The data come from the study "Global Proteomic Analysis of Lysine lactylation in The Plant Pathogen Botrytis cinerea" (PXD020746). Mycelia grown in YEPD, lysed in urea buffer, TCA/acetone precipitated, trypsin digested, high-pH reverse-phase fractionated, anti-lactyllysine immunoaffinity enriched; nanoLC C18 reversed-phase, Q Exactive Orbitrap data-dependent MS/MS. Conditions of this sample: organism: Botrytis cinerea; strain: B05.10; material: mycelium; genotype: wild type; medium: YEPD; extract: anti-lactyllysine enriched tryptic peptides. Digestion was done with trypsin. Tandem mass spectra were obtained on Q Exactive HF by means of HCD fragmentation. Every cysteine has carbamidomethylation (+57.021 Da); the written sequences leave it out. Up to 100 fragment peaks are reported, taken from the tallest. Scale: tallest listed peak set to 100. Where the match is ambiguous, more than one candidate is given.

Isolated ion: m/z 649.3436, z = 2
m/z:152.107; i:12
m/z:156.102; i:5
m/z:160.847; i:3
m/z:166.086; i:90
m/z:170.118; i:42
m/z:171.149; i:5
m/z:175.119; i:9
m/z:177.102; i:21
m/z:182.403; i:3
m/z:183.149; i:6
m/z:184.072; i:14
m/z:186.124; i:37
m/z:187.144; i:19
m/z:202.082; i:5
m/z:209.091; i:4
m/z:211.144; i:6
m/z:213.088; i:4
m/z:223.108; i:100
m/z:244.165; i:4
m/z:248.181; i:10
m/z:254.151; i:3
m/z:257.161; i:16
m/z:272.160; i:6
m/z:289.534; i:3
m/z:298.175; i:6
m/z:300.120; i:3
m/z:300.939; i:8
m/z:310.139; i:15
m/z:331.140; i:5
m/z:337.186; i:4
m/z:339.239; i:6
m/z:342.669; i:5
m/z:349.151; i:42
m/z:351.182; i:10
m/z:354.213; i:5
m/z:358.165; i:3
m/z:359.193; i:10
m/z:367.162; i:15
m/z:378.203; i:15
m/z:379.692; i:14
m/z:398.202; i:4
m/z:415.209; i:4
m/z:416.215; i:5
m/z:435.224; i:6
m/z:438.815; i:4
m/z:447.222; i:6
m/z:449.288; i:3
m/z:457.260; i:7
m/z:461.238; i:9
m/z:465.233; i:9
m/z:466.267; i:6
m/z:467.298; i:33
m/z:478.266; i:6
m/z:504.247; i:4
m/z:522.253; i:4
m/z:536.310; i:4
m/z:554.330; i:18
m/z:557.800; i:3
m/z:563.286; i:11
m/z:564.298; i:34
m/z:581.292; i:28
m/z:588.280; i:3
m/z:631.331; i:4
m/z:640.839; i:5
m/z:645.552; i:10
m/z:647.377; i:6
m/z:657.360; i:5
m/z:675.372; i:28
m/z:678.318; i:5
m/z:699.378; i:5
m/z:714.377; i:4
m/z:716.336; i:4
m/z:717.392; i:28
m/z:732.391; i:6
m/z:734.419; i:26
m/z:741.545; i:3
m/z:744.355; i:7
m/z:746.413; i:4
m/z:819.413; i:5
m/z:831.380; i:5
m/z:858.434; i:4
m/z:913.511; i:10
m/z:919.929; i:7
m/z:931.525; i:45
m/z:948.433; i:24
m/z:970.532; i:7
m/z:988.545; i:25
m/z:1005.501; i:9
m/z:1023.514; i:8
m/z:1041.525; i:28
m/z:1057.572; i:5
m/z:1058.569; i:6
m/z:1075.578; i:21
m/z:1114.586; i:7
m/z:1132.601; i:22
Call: AGKPLSYK[hydroxyisobutyryl]GSGF
Confidence in the match: probable, 90%
Lower-ranked matches: none found
Modifications: hydroxyisobutyrylation on K8
Formula: C60H92N14O18
Calculated mass: 1296.6714 Da
Share of listed intensity explained: 68%
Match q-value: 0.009
Neutral mass: 1296.673 Da
Stretches of unproven order: A1-K3
Annotated peaks:
166.086 → y1
223.108 → y2
310.139 → y3
367.162 → y4
581.292 → y5
744.355 → y6
1041.525 → y9
257.161 → b3
354.213 → b4
467.298 → b5
554.330 → b6
717.392 → b7
931.525 → b8
466.267 → b8^2
988.545 → b9
1075.578 → b10
1132.601 → b11
349.151 → y4-H2O
563.286 → y5-H2O
1023.514 → y9-H2O
337.186 → b4-NH3
449.288 → b5-H2O
699.378 → b7-H2O
913.511 → b8-H2O
457.260 → b8-H2O^2
970.532 → b9-H2O
1057.572 → b10-H2O
1114.586 → b11-H2O
557.800 → b11-H2O^2
183.149 → internal PL-CO
184.072 → internal GSG-H2O
186.124 → internal GK
202.082 → internal GSG
211.144 → internal PL
244.165 → internal K[hydroxyisobutyryl]G-CO
272.160 → internal K[hydroxyisobutyryl]G
298.175 → internal PLS
339.239 → internal KPL
359.193 → internal K[hydroxyisobutyryl]GS
378.203 → internal YK[hydroxyisobutyryl]
416.215 → internal K[hydroxyisobutyryl]GSG
435.224 → internal YK[hydroxyisobutyryl]G
447.222 → internal SYK[hydroxyisobutyryl]-H2O
461.238 → internal PLSY
465.233 → internal SYK[hydroxyisobutyryl]
522.253 → internal SYK[hydroxyisobutyryl]G
675.372 → internal PLSYK[hydroxyisobutyryl]
732.391 → internal PLSYK[hydroxyisobutyryl]G
1058.569 → b10-H2O+i